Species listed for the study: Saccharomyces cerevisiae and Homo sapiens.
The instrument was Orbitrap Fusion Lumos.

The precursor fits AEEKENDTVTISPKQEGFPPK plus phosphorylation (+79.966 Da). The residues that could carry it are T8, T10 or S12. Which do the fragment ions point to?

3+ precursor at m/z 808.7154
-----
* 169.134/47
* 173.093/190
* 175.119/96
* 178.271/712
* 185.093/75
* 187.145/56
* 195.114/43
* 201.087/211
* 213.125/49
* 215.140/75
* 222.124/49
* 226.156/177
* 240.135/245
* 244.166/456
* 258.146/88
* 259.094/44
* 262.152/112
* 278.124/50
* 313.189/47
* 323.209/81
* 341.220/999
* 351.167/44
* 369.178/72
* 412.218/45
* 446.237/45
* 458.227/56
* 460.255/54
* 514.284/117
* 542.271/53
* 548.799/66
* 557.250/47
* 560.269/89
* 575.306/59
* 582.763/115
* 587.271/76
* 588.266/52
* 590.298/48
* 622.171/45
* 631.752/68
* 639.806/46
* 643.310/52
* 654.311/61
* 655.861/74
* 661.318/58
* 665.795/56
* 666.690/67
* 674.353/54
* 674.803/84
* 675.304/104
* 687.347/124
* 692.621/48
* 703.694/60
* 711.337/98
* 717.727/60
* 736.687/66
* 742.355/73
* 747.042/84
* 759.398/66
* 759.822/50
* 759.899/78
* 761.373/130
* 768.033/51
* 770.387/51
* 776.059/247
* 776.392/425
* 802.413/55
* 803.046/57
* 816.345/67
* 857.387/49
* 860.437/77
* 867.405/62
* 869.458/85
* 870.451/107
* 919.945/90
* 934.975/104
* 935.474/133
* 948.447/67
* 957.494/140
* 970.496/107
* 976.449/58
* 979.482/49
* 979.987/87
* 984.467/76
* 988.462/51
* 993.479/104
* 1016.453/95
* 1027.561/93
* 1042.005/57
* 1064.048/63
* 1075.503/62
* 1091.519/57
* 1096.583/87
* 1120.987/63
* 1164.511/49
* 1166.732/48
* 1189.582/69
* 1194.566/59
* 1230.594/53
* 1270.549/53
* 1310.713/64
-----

S12 carries the modification: AEEKENDTVTIS[+79.9663]PKQEGFPPK. With the modification on S12 there is a fit to y10 at 1194.566 and b11 at 1230.594; with it on T10 there is not. Placement on S12 fits b9 at 1016.453, y10 at 1194.566 and b11 at 1230.594; placement on T8 does not.

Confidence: 99%
Fragment matches: 341.220: y3, 244.166: y2, 776.392: precursor-H3PO4+++ isotope, 776.059: precursor-H3PO4+++, 201.087: b2, 173.093: a2, 226.156: y2-H2O, 935.474: y17-H3PO4++ isotope, 687.347: int. PKQEGF, 514.284: y9++, 870.451: y16-H3PO4++, 993.479: b18-H3PO4++, 934.975: y17-H3PO4++, 1016.453: b9, 1027.561: y9, 919.945: b17-H3PO4++, 1096.583: y10-H3PO4, 323.209: y3-H2O, 587.271: b5, 655.861: y12-H3PO4++, 816.345: b7, 548.799: y10-H3PO4++, 1310.713: y12-H3PO4, 1194.566: y10, 1042.005: b19-H3PO4++, 803.046: precursor-NH3+++, 458.227: b4, 802.413: y7, 674.353: y6, 1230.594: b11, 588.266: b5 isotope, 988.462: a9